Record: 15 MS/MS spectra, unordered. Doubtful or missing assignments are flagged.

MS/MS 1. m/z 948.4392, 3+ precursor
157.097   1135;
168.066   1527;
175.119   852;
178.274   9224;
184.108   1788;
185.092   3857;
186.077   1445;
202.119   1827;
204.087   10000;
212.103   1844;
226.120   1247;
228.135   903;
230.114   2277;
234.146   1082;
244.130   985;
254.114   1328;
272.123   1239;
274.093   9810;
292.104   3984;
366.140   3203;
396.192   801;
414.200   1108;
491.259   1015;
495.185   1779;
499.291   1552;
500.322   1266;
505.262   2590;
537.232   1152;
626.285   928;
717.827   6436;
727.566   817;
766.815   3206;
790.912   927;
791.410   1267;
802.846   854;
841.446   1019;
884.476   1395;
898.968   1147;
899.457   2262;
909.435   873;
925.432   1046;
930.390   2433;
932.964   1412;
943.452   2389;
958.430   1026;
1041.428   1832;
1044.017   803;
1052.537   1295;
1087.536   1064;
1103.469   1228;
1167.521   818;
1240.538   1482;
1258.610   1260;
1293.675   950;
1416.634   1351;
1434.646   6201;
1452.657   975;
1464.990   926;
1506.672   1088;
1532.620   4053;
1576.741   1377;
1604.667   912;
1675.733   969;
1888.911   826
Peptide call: not identified

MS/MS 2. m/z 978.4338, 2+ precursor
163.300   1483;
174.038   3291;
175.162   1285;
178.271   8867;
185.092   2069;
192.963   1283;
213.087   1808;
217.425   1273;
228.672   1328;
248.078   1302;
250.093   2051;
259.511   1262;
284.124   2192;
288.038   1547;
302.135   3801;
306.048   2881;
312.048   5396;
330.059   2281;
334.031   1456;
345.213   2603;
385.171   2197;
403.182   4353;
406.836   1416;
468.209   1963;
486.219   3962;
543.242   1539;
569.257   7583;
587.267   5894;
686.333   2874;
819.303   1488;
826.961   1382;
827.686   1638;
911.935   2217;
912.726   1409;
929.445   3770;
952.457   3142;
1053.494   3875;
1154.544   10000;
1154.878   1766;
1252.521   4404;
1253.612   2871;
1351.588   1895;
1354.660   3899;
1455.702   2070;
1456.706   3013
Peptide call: not identified

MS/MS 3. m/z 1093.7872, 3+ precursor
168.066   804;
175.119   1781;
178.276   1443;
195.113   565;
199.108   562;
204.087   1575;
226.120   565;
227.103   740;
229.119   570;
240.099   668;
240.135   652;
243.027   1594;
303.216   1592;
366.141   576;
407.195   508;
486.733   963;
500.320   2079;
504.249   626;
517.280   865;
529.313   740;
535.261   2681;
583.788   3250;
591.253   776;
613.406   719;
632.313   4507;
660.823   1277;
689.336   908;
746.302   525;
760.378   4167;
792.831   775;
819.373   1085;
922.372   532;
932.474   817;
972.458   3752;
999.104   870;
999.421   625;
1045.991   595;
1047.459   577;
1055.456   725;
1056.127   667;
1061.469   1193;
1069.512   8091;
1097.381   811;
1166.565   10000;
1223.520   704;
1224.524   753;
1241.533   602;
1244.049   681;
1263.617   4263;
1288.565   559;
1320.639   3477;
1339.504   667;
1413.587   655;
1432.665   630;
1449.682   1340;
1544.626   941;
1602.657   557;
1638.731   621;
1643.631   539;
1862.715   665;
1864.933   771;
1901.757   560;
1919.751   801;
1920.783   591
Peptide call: unidentified

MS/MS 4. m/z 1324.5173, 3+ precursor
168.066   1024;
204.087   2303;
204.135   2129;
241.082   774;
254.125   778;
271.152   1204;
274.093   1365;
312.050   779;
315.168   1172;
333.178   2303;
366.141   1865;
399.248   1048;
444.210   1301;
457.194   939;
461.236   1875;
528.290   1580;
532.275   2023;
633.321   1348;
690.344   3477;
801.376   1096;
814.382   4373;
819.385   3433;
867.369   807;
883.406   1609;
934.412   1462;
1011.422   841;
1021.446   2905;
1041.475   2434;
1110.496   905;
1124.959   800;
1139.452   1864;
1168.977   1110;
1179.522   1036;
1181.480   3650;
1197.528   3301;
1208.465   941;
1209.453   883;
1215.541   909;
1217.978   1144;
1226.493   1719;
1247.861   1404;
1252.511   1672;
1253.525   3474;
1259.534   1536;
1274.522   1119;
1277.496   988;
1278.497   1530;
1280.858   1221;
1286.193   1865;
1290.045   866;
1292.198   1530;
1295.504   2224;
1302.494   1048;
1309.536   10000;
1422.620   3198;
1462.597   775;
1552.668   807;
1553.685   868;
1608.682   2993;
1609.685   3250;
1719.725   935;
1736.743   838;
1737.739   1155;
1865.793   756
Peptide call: NRKEGGGDS[Phospho]SASS[Phospho]PTEEEQEQGEIGAC[Carbamidomethyl]SDEGTAQEGK - toss-up, 40% or NRKEGGGDS[Phospho]SAS[Phospho]SPTEEEQEQGEIGAC[Carbamidomethyl]SDEGTAQEGK - long shot, 25% or NRKEGGGDSS[Phospho]ASS[Phospho]PTEEEQEQGEIGAC[Carbamidomethyl]SDEGTAQEGK - long shot, 10% or NRKEGGGDSS[Phospho]AS[Phospho]SPTEEEQEQGEIGAC[Carbamidomethyl]SDEGTAQEGK - long shot, 10%
Same sequence; the site is what is uncertain.
Matched peaks, assuming the first:
204.135,y2+
254.125,b2-NH3+
271.152,b2+
315.168,y3-H2O+
333.178,y3+
399.248,b3+
444.210,y4-NH3+
457.194,int(PTEE)
461.236,y4+
528.290,b4+
532.275,y5+
633.321,y6+
690.344,y7+
801.376,y8-H2O+
814.382,b8+
819.385,y8+
883.406,b9-H3PO4+
934.412,y9+
1021.446,y10+
1041.475,b11-H3PO4+
1139.452,b11+
1181.480,y11+
1208.465,b12-H2O+
1209.453,b12-NH3+
1226.493,b12+
1252.511,y12+
1290.045,y24++
1295.504,b13-H3PO4+
1309.536,y13+
1422.620,y14+
1608.682,y16+
1609.685,y16+ iso1
1719.725,y17-NH3+
1736.743,y17+
1737.739,y17+ iso1
1865.793,y18+

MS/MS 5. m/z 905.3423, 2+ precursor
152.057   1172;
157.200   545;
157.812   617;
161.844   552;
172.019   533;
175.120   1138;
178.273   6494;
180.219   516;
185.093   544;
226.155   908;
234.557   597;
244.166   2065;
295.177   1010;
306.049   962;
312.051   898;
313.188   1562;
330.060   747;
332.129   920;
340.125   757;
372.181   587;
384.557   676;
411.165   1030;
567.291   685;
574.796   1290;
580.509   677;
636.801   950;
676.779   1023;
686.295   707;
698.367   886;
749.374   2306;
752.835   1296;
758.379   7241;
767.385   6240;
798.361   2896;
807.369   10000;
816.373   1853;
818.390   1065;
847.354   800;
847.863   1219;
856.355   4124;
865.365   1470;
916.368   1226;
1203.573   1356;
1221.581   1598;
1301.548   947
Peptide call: unidentified

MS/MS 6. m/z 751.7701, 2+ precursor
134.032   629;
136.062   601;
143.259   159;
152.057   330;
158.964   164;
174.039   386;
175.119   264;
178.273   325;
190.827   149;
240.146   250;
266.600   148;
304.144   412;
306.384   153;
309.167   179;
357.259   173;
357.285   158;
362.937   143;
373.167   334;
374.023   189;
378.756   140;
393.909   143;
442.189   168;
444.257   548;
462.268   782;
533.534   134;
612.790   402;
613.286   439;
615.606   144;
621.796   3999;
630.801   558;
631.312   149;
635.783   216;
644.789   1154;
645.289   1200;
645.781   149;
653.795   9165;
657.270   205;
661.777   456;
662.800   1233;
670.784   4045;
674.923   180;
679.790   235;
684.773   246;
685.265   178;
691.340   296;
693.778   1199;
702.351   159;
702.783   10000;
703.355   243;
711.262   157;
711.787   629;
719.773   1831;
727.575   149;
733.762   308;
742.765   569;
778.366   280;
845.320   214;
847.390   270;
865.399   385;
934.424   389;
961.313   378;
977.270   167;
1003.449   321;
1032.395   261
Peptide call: RM[Oxidation]S[Phospho]S[Phospho]SSGGDSISR - likely, 75% or RM[Oxidation]S[Phospho]SS[Phospho]SGGDSISR - long shot, 10% or RM[Oxidation]S[Phospho]SSSGGDS[Phospho]ISR - long shot, 5%
Same sequence; the site is what is uncertain.
Matched peaks, assuming the first:
175.119,y1+
240.146,b2-CH4SO+
304.144,b2+
373.167,b3-H3PO4+
444.257,y4-H2O+
462.268,y4+
691.340,y7+
702.783,p-H3PO4++
719.773,p-CH4SO++
742.765,p-H2O++
778.366,y8+
847.390,y9-H2O+
865.399,y9+
934.424,y10-H3PO4+
977.270,b9-CH4SO+
1032.395,y10+

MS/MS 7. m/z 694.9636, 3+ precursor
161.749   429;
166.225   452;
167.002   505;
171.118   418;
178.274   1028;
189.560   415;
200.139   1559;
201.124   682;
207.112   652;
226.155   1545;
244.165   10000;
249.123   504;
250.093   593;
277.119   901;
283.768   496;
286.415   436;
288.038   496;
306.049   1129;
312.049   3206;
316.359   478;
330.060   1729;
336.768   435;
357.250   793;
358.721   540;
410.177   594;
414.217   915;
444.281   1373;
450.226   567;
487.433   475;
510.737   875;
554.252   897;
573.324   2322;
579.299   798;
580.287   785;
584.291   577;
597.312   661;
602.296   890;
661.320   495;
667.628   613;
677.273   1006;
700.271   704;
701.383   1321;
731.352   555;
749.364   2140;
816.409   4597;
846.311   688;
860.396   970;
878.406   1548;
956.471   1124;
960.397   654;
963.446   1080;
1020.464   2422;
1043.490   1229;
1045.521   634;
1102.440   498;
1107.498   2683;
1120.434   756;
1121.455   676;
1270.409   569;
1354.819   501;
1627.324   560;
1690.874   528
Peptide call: AKT[Phospho]MTSFESGM[Oxidation]DQESLPK - toss-up, 45% or AKTMTS[Phospho]FESGM[Oxidation]DQESLPK - long shot, 35% or AKTMT[Phospho]SFESGM[Oxidation]DQESLPK - long shot, 20%
Same sequence; the site is what is uncertain.
Matched peaks, assuming the first:
200.139,b2+
201.124,int(SL)
226.155,y2-H2O+
244.165,y2+
249.123,int(FE-CO)
277.119,int(FE)
357.250,y3+
414.217,b4-H3PO4+
444.281,y4+
510.737,y9++
554.252,y10++
573.324,y5+
602.296,b6-H3PO4+
700.271,b6+
701.383,y6+
749.364,b7-H3PO4+
816.409,y7+
878.406,b8-H3PO4+
956.471,y9-CH4SO+
963.446,y8+
1020.464,y9+
1043.490,y10-CH4SO+
1107.498,y10+
1120.434,b10+
1121.455,b10+ iso1

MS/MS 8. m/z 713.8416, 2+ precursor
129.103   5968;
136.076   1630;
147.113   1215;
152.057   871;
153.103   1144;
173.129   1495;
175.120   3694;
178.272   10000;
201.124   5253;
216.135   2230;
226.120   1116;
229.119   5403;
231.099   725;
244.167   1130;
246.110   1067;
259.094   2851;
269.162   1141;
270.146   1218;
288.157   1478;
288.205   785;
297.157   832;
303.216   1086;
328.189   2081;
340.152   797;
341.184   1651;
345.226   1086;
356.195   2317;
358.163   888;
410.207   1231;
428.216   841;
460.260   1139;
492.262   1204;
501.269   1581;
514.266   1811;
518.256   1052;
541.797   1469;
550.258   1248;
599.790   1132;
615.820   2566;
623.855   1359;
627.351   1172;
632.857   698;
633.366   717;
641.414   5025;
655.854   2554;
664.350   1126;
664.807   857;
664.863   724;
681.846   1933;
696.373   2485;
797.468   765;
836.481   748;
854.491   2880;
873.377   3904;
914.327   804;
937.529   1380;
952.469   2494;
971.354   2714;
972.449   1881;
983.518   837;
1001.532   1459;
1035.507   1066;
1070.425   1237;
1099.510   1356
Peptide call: DLVM[Oxidation]GSS[Phospho]PQLKR - very likely, 90% or DLVM[Oxidation]GS[Phospho]SPQLKR - long shot, 10%
Same sequence; the site is what is uncertain.
Matched peaks, assuming the first:
175.120,y1+
201.124,a2+
229.119,b2+
303.216,y2+
328.189,b3+
501.269,y9-H3PO4++
518.256,y9-CH4SO++
550.258,y9++
599.790,y10++
641.414,y5+
664.863,p-H3PO4++
681.846,p-CH4SO++
797.468,y7-H3PO4+
854.491,y8-H3PO4+
952.469,y8+
1001.532,y9-H3PO4+
1035.507,y9-CH4SO+
1099.510,y9+

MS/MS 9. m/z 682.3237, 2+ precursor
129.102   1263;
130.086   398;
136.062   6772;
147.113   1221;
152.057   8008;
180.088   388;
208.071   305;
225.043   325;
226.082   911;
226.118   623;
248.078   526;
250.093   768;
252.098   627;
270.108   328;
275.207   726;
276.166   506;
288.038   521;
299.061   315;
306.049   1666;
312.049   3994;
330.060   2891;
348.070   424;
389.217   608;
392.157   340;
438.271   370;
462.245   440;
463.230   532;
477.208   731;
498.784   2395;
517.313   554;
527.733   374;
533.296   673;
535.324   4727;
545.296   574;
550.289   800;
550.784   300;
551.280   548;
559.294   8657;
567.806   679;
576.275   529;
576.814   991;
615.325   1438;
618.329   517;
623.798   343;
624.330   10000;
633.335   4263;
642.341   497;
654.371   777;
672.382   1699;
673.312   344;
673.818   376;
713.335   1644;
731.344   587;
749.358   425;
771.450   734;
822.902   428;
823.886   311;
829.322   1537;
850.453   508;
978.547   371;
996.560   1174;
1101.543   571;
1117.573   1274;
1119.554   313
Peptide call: [Acetyl]-ASS[Phospho]PQVHPYKK - very likely, 95%
Matched peaks:
129.102,y1-H2O+
130.086,y1-NH3+
147.113,y1+
270.108,b3-H3PO4+
275.207,y2+
389.217,int(PYK)
438.271,y3+
462.245,int(PQVH)
498.784,y8++
517.313,y4-H2O+
533.296,y9-H3PO4++
535.324,y4+
559.294,int(PQVHP)
576.814,y10-H3PO4++
633.335,p-H3PO4++
672.382,y5+
673.312,p-H2O++
673.818,p-H2O++ iso1
731.344,b7-H3PO4+
771.450,y6+
829.322,b7+
996.560,y8+
1119.554,b10-H3PO4+

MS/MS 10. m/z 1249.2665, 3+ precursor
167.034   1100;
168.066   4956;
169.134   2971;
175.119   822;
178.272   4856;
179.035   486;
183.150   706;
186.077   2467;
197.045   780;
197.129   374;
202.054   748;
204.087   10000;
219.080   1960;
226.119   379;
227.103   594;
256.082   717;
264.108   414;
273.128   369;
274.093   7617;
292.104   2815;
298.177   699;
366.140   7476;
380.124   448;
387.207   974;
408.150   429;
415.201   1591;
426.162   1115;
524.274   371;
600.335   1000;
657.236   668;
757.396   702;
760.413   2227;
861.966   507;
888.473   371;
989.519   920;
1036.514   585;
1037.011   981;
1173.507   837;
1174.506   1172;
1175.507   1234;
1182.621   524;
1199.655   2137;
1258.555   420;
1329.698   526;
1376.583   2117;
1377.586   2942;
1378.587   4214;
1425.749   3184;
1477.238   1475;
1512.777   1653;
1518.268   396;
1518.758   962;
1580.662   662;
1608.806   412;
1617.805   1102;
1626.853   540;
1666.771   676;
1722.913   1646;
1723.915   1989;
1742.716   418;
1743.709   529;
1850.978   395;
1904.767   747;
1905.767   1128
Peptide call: no reliable match

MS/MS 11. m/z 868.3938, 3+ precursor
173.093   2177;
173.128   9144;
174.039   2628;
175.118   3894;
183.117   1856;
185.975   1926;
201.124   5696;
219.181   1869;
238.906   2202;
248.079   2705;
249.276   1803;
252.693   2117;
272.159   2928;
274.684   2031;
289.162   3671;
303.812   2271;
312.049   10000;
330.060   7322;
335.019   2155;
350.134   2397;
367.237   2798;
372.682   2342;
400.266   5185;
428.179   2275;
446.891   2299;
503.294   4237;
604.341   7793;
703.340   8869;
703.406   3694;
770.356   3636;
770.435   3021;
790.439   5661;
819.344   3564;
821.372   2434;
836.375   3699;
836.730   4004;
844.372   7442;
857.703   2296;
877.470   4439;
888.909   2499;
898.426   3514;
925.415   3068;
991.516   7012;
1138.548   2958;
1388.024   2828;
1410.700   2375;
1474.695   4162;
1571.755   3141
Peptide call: TVAADQSATAPSS[Phospho]PTM[Oxidation]NSSVTTINR - very likely, 85% or TVAADQSATAPS[Phospho]SPTM[Oxidation]NSSVTTINR - long shot, 5%
Same sequence; the site is what is uncertain.
Matched peaks, assuming the first:
173.093,int(AT)
173.128,a2+
175.118,y1+
183.117,b2-H2O+
201.124,b2+
272.159,b3+
289.162,y2+
503.294,y4+
604.341,y5+
703.340,y13-H3PO4++
703.406,y6+
790.439,y7+
844.372,y15++
877.470,y8+
898.426,b10-H2O+
991.516,y9+
1138.548,y10+

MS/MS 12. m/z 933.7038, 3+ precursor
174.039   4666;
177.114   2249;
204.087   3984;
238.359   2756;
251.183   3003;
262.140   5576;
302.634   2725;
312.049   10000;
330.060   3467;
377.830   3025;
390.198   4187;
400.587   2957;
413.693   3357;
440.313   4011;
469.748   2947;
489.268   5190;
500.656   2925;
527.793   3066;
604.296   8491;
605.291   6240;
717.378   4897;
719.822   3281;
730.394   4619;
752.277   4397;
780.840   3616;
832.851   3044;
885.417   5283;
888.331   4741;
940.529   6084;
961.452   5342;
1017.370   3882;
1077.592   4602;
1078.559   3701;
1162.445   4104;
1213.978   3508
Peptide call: unidentified

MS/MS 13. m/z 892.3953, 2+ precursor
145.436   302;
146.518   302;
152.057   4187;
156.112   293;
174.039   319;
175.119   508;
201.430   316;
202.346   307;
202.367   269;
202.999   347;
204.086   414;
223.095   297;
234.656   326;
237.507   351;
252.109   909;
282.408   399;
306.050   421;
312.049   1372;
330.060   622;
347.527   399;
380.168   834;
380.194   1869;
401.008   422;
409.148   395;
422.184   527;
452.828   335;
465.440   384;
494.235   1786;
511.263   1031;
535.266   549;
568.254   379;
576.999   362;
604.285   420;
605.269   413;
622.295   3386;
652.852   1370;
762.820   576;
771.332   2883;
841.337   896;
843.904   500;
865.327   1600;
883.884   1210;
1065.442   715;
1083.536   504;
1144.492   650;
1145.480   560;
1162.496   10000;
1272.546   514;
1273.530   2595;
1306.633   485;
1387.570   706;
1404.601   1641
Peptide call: LEHNQPSISY[Phospho]IC[Carbamidomethyl]SR - near certain, 98%
Matched peaks:
175.119,y1+
252.109,int(HN)
380.168,int(HNQ)
380.194,b3+
422.184,y3+
494.235,b4+
535.266,y4+
604.285,b5-H2O+
605.269,b5-NH3+
622.295,b5+
762.820,y12-NH3++
771.332,y12++
865.327,y6+
883.884,p-NH3++
1065.442,y8+
1144.492,y9-H2O+
1145.480,y9-NH3+
1162.496,y9+
1272.546,y10-H2O+
1273.530,y10-NH3+
1387.570,y11-NH3+
1404.601,y11+

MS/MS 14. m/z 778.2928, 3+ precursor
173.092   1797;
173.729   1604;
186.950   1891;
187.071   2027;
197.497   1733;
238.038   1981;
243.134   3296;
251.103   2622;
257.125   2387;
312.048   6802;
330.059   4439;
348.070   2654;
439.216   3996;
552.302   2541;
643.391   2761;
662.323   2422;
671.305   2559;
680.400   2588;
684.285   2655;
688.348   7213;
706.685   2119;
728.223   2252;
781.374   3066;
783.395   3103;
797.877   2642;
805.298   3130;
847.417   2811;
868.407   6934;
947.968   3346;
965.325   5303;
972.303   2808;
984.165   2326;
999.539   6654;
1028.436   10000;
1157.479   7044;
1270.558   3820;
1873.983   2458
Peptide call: no peptide assigned

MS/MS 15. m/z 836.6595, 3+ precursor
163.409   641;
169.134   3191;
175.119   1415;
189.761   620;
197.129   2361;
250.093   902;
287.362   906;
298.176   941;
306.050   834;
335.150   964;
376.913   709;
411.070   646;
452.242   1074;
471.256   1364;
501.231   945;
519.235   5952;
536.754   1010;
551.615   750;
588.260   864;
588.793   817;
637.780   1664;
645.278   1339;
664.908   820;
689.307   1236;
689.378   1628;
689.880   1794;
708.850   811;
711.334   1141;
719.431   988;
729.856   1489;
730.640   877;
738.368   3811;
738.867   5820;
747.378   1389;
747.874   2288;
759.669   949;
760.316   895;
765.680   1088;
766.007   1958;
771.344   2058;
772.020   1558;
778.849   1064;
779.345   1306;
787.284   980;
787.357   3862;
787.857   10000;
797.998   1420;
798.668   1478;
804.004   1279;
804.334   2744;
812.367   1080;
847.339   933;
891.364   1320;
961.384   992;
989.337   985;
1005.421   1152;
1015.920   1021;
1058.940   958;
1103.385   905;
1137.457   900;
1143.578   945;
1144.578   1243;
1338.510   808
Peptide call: PVTHRKS[Phospho]DASDMNSDTS[Phospho]PSC[Carbamidomethyl]R - very likely, 85% or PVT[Phospho]HRKSDASDMNSDTS[Phospho]PSC[Carbamidomethyl]R - long shot, 10%
Same sequence; the site is what is uncertain.
Matched peaks, assuming the first:
169.134,a2+
175.119,y1+
197.129,b2+
298.176,b3+
335.150,y2+
452.242,b8-H3PO4++
501.231,b8++
519.235,y4+
536.754,b9++
588.260,y5-H3PO4+
588.793,b11-H3PO4++
637.780,b11++
689.307,y6-H3PO4+
711.334,b13-H3PO4++
719.431,b6+
760.316,b13++
787.284,y6+
804.004,p-H3PO4+++
804.334,y7-H3PO4+
812.367,b15-H3PO4++
891.364,y8-H3PO4+
989.337,y8+
1103.385,y9+
1338.510,y12-H3PO4+

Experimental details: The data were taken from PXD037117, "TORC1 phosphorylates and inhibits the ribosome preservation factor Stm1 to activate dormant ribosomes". Species in the dataset: Saccharomyces cerevisiae and Homo sapiens. The instrument used was Orbitrap Fusion Lumos.